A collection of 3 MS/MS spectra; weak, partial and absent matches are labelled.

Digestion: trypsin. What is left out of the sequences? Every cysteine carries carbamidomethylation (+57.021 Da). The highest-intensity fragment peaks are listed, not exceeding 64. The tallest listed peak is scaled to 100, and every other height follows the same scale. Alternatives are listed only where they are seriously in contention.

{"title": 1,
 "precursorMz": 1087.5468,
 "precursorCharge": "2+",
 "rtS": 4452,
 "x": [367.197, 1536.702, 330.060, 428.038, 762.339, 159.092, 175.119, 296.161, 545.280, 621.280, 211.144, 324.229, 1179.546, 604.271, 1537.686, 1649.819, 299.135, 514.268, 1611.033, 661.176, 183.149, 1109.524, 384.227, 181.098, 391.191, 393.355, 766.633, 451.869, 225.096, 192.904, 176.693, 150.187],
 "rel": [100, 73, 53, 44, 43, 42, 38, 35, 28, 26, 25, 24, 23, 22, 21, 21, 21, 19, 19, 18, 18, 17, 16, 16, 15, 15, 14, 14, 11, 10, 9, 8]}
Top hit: NSPILILDEATSALDTESER 90%
Elemental formula: C91H152N24O37
Calculated mass: 2173.0750 Da
Precursor mass error: +1.9 ppm
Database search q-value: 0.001
Measured neutral mass: 2173.079 Da
Explained peaks:
175.119  y(1)
299.135  b(3)
324.229  int(PIL)
391.191  y(3)
621.280  y(5)
1179.546  y(11)
1536.702  y(14)

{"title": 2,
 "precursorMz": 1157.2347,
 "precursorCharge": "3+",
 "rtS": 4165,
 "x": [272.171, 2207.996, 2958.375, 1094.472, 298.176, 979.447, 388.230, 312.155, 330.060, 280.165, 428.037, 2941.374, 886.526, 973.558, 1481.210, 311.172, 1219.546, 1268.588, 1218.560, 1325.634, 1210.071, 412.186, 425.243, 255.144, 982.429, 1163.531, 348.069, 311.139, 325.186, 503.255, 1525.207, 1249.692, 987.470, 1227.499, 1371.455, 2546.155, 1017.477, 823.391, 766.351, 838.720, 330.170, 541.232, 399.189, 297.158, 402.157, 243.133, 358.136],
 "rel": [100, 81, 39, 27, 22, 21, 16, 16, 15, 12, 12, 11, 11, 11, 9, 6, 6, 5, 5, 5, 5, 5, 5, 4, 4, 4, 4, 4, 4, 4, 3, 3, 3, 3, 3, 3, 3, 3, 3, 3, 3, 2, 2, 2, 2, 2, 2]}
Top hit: VNPLSPVDLVIDHSVTVDRFGDDEAFEDNVR 60%
Measured neutral mass: 3468.682 Da
Explained peaks:
280.165  int(PLS-H2O)
298.176  int(PLS)
311.172  b(3)
312.155  int(PVD)
325.186  int(NPL)
388.230  y(3)
399.189  int(SPVD)
503.255  y(4)
979.447  y(8)
1094.472  y(9)
1218.560  y(21)(2+)
2207.996  y(19)
2941.374  y(26)-H2O

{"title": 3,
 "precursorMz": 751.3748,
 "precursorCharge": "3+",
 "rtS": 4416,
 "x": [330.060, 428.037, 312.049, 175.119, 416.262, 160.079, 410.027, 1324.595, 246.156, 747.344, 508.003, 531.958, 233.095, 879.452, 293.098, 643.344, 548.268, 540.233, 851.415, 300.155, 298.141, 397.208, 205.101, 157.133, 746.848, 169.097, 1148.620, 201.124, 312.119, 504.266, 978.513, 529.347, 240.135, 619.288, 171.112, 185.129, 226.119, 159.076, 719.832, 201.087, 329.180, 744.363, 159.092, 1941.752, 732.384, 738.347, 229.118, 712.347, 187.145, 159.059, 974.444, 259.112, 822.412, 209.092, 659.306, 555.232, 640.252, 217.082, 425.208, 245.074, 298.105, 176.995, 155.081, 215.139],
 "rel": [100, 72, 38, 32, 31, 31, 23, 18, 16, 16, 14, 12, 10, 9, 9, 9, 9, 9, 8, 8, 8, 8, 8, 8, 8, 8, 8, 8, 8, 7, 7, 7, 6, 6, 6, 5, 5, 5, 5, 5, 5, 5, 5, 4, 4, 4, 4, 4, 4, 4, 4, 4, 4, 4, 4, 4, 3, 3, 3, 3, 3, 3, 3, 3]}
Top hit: (pyro)-QEAIDAVEQHGIVFIDEIDK 90%
Elemental formula: C100H154N24O35
Calculated mass: 2251.1008 Da
Precursor mass error: +0.8 ppm
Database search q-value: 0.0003
Measured neutral mass: 2251.103 Da
Explained peaks:
312.119  b(3)
397.208  a(4)
425.208  b(4)
504.266  y(4)
540.233  b(5)
619.288  y(5)
643.344  y(11)(2+)
732.384  y(6)
879.452  y(7)
978.513  y(8)
1148.620  y(10)